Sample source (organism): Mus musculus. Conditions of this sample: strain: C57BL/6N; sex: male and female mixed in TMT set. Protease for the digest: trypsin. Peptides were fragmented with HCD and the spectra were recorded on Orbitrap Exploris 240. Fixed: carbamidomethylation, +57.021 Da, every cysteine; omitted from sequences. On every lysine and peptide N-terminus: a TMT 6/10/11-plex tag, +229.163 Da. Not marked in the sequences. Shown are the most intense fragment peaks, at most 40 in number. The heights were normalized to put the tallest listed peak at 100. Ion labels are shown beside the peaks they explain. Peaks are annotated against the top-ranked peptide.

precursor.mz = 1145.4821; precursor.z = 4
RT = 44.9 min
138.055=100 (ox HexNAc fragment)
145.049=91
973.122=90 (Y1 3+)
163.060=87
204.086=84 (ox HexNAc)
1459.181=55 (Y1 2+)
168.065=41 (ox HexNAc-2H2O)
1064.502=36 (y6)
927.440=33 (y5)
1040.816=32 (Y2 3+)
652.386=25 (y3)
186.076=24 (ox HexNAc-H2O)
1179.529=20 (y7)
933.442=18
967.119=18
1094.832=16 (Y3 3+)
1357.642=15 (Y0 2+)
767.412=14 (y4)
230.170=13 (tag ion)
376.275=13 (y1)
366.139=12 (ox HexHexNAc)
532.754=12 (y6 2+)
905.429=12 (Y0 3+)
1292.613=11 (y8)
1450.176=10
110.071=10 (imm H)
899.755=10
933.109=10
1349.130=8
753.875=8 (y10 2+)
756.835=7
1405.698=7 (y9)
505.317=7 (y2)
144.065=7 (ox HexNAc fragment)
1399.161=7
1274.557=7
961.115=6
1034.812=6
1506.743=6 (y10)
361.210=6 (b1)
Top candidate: MYN(HexNAc2Hex9)CTATHTLLDHCDFEK - 0.90
Modifications: an N-glycan of composition HexNAc2Hex9 on N3; Formula: C181[13C]8H298N30[15N]2O91S3; Theoretical neutral mass: 4577.9046 Da; Mass error: -1.2 ppm; Explained intensity: 71%; Bond coverage: 11 of 17; Organism: Mus musculus; Measured neutral mass: 4577.899 Da; Residues the ladder does not order: Y2-H8